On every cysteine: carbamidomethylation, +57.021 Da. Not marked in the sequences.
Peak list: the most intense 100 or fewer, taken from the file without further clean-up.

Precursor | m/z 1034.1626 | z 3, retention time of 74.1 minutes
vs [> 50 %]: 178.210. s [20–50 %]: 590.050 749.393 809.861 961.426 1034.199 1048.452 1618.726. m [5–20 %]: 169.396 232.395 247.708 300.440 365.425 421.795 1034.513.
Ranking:
  AQHLADILSSK[+114.0429]GFPAECISGNMNQNQR	0.60
Peak annotations:
749.393,b7
809.861,y14++
961.426,y8
1048.452,y9
1618.726,y14

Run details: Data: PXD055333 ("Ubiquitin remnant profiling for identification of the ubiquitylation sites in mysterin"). The specimen is from Homo sapiens. Recorded for this sample: strain: HEK293T; material: cells; genotype: mysterin RING finger and RZ finger mutant (H4014N/H4509A) overexpression; extract: K-ε-GG ubiquitin remnant peptide enrichment. Cleaved with trypsin. Instrument and fragmentation method: Orbitrap Fusion Lumos, HCD.